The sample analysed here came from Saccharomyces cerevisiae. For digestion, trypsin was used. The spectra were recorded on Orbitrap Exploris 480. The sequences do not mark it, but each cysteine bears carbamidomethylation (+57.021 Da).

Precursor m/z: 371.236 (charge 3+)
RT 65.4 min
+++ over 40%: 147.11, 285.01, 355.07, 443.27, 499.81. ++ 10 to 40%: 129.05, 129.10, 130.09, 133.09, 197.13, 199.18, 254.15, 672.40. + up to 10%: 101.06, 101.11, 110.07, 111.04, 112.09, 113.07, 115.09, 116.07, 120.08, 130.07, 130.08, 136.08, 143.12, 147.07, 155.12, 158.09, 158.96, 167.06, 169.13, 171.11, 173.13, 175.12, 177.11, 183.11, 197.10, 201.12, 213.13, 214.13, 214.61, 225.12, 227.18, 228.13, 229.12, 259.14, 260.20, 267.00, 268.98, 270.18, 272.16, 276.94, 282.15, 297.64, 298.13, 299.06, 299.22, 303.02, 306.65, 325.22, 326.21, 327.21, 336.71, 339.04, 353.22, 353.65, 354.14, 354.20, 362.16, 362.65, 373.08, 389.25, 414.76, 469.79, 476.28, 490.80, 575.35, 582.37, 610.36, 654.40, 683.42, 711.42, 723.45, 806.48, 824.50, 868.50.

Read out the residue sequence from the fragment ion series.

A precursor at m/z 371.236 with charge 3+ means a neutral mass of 1110.686 Da.

Take water plus a proton (19.018) as the start and read the y series from the C-terminus:
y1 175.12: +156.10 = R
y3 389.25: +214.13 = a gap that may be L/I + T (this step gives no order)
y4 476.28: +87.03 = S
y5 575.35: +99.07 = V
y6 672.40: +97.05 = P
From the final y ion to the whole peptide (MH+): 439.29 = a stretch of undetermined residues

Reading the b ions from the N-terminus, with a proton (1.007) as the start:
b2 227.18: +226.17 = perhaps L/I + L/I
b(n) 723.45: +496.27 = a stretch of undetermined residues
Last b -> MH+ - H2O (whole peptide): 370.23 = a stretch of undetermined residues

From b 227.18, y 672.40 and the neutral mass: 213.12 = a gap that may be G + R, or N + V (this step gives no order)

Result: [226.17 Da][213.12 Da]PVS[214.13 Da]R, incomplete where a mass is shown.

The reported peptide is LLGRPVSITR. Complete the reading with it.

LL weighs 226.168, for the gap of 226.17.
GR weighs 213.123, for the gap of 213.12.
IT weighs 214.132, for the gap of 214.13.
The whole peptide comes to 1110.687 Da, against 1110.686 measured.

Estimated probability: 0.99
Identified fragments:
175.12 → y1+
389.25 → y3+
476.28 → y4+
575.35 → y5+
672.40 → y6+
336.71 → y6++
414.76 → y7++
443.27 → y8++
499.81 → y9++
227.18 → b2+
723.45 → b7+
158.09 → y1-NH3+
259.14 → y2-NH3+
130.08 → y2-NH3++
868.50 → y8-NH3+
490.80 → y9-H2O++
199.18 → a2+
327.21 → int LGR
112.09 → R-NH3 immonium